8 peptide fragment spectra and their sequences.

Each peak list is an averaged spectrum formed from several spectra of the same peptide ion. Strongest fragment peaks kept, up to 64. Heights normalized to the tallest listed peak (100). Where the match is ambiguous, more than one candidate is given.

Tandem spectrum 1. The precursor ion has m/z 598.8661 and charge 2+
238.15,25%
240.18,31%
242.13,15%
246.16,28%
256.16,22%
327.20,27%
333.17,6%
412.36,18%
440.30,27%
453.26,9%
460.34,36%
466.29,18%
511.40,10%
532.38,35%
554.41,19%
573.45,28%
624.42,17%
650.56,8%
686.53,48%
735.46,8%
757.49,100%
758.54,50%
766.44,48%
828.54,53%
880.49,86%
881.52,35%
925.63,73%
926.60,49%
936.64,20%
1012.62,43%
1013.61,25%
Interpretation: ALSPAAILALEK
Certainty: 99%
Not ruled out: none close
Molecular formula: C55H97N13O16; Theoretical neutral mass: 1195.7176 Da; Protein match: Probable zinc protease PqqL (pqqL, P31828); Residues: 471-482; Order not fixed by the main ion series: A1-L2, A9-K12
Ions assigned:
412.36  a5
440.30  b5
460.34  y4
511.40  b6
554.41  y11-H2O++
573.45  y5
624.42  b7
686.53  y6
757.49  y7
758.54  y7 M+1
828.54  y8
925.63  y9
926.60  y9 M+1
1012.62  y10
1013.61  y10 M+1

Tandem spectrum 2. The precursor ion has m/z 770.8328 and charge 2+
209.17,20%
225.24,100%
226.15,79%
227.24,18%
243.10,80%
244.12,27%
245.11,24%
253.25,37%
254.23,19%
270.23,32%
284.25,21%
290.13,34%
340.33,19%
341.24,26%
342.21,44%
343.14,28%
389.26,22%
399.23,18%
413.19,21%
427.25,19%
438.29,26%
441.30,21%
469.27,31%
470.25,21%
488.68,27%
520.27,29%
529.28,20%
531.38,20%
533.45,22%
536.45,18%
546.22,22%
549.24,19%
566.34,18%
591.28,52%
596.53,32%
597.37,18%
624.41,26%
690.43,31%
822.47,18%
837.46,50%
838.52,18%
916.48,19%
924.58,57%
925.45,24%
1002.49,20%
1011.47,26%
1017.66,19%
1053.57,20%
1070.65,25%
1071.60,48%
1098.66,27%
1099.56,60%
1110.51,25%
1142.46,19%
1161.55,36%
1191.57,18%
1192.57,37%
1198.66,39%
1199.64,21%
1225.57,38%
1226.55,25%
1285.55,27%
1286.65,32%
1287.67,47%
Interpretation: AN(+0.98)EN(+0.98)GESFVAMVDR
Certainty: 99%
Not ruled out: none close
Molecular formula: C63H97N17O26S; Theoretical neutral mass: 1539.6511 Da; Protein match: Cysteine--tRNA ligase (cysS, P21888); Residues: 78-91; Order not fixed by the main ion series: A1-E3, D13-R14
Ions assigned:
290.13  y2
389.26  y3
413.19  b4-H2O
520.27  y4
591.28  y5
690.43  y6
837.46  y7
838.52  y7 M+1
924.58  y8
925.45  y8 M+1
1053.57  y9
1110.51  y10
1225.57  y11
1226.55  y11 M+1

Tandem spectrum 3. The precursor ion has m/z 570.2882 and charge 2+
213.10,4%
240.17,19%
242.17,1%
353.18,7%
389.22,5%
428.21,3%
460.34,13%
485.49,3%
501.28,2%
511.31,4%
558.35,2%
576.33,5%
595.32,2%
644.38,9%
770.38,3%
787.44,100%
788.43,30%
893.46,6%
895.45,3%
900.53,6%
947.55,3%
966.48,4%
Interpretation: Q(-17.03)QLPDDATLR
Certainty: 90%
Not ruled out: none close
Molecular formula: C48H78N14O18; Theoretical neutral mass: 1138.5619 Da; Protein match: Chaperone SurA (surA, P0ABZ6); Residues: 58-67; Order not fixed by the main ion series: Q1-Q2, P4-D6, T8-R10
Ions assigned:
240.17  b2
353.18  b3
389.22  y3
460.34  y4
558.35  y5-NH3
770.38  y7-NH3
787.44  y7
788.43  y7 M+1
900.53  y8
947.55  b9-H2O

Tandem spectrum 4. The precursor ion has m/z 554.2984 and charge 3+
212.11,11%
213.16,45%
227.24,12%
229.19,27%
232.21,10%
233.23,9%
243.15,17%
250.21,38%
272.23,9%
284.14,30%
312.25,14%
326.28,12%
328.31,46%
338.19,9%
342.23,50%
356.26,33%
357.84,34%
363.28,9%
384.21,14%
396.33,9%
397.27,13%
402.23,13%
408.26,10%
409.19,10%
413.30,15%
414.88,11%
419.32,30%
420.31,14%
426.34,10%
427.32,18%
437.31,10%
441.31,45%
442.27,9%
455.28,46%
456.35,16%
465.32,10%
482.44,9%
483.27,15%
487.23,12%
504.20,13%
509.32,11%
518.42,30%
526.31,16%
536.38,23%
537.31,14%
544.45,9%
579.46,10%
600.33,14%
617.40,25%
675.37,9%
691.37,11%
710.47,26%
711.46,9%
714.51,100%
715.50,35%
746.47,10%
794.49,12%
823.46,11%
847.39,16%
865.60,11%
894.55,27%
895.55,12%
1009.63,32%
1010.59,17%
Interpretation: QFNNIGATTPVVPFR
Certainty: 90%
Not ruled out: none close
Molecular formula: C76H117N21O21; Theoretical neutral mass: 1659.8733 Da; Protein match: Protein FimF (fimF, P08189); Residues: 58-72; Order not fixed by the main ion series: Q1-N4, I5-T8, P10-V11, P13-R15
Ions assigned:
357.84  y6++
402.23  y3-NH3
408.26  y7++
414.88  b8-H2O++
419.32  y3
465.32  b9-H2O++
487.23  b4-NH3
504.20  b4
518.42  y4
579.46  y11++
600.33  b5-NH3 or y5-NH3
617.40  y5 or b5
714.51  y6
715.50  y6 M+1

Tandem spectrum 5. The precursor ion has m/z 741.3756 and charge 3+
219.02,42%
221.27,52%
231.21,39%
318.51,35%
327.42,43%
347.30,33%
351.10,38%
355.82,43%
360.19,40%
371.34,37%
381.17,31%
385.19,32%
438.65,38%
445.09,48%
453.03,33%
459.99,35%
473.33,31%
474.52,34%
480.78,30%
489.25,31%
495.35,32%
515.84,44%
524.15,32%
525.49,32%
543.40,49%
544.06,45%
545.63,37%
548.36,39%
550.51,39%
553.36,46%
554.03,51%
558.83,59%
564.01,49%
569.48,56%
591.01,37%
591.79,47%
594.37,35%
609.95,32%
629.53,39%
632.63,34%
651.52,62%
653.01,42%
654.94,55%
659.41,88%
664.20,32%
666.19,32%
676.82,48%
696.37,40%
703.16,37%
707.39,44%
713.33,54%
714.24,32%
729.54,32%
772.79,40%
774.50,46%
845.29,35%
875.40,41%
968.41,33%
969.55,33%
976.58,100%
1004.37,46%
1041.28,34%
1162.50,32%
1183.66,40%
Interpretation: LDVNTC(+57.02)GLLLFTTDGELANR
Certainty: 90%
Not ruled out: none close
Molecular formula: C95H156N26O33S; Theoretical neutral mass: 2221.1049 Da; Protein match: Ribosomal large subunit pseudouridine synthase B (rluB, P37765); Residues: 109-128; Order not fixed by the main ion series: L1-T5, C6-L10, G15-E16, A18-R20
Ions assigned:
360.19  y3
473.33  y4
543.40  b5
550.51  b10++
659.41  y6
774.50  y7
875.40  y8 or b16++
976.58  y9

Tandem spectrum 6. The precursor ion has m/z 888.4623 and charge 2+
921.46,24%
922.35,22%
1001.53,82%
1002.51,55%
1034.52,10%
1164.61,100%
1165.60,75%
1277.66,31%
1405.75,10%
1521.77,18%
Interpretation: AALDQLYSQLSNLDPK
Certainty: 90%
Not ruled out: none close
Molecular formula: C78H126N20O27; Theoretical neutral mass: 1774.9101 Da; Protein match: Outer membrane protein A (ompA, P0A910); Residues: 236-251; Order not fixed by the main ion series: A1-D4, S8-K16
Ions assigned:
1001.53  y9
1002.51  y9 M+1
1164.61  y10
1165.60  y10 M+1
1277.66  y11
1405.75  y12

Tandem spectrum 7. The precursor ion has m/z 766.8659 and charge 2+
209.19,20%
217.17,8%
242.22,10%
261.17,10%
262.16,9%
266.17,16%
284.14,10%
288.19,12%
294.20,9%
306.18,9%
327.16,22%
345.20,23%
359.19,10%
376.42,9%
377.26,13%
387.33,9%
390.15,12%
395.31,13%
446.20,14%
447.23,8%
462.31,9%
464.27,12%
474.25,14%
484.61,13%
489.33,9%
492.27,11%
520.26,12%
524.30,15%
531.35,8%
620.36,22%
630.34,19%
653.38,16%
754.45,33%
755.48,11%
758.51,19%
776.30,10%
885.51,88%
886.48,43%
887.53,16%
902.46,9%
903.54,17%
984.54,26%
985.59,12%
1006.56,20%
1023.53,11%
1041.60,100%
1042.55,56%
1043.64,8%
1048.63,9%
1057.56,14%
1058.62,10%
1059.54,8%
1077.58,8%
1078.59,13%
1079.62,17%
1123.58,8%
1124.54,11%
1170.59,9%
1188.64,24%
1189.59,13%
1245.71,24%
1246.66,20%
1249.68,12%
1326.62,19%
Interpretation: ADTGFGVMTEEEL(+6.02)K
Certainty: 99%
Not ruled out: none close
Molecular formula: C59[13C]6H103N15O25S; Theoretical neutral mass: 1531.7172 Da; Protein match: Bifunctional protein HldE (hldE, P76658); Residues: 316-329; Order not fixed by the main ion series: A1-T3, L13-K14
Ions assigned:
266.17  y2
288.19  b3
327.16  b4-H2O
345.20  b4
377.26  y3-H2O
395.31  y3
464.27  a5
474.25  b5-H2O
492.27  b5
524.30  y4
531.35  b6-H2O
620.36  a7
630.34  b7-H2O
653.38  y5
754.45  y6
755.48  y6 M+1
885.51  y7
886.48  y7 M+1
984.54  y8
985.59  y8 M+1
1023.53  y9-H2O
1041.60  y9
1042.55  y9 M+1
1170.59  y10-H2O
1188.64  y10
1189.59  y10 M+1
1245.71  y11
1246.66  y11 M+1

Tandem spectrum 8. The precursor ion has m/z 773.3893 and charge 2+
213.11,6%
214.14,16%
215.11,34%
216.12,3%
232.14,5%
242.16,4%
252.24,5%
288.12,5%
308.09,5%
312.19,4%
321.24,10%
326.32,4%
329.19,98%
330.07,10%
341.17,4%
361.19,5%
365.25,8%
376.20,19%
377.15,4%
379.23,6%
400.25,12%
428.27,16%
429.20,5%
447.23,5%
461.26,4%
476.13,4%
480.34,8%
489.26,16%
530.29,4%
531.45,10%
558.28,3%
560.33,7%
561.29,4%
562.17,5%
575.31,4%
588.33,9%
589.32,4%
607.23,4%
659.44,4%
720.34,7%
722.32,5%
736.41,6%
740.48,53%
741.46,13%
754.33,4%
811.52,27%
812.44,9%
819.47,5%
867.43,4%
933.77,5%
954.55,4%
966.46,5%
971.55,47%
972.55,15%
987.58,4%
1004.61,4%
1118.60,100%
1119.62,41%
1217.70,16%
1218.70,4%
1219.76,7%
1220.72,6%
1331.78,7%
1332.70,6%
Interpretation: DVNVFC(+57.02)APYDL(+6.02)VK
Certainty: 99%
Not ruled out: none close
Molecular formula: C64[13C]6H106N16O21S; Theoretical neutral mass: 1544.7640 Da; Protein match: UDP-N-acetylglucosamine 1-carboxyvinyltransferase (murA, P0A749); Residues: 76-88; Order not fixed by the main ion series: D1-V2, P8-Y9, L11-K13
Ions assigned:
215.11  b2
312.19  b3-NH3
329.19  b3
365.25  y3
400.25  a4
428.27  b4
429.20  b4 M+1
480.34  y4
558.28  b5-NH3
575.31  b5
740.48  y6
741.46  y6 M+1
811.52  y7
812.44  y7 M+1
954.55  y8-NH3
971.55  y8
972.55  y8 M+1
1118.60  y9
1119.62  y9 M+1
1217.70  y10
1218.70  y10 M+1
1331.78  y11
1332.70  y11 M+1

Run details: Sample organism: Escherichia coli. The fragments were produced by HCD. Fragment m/z values are accurate only to about 0.5.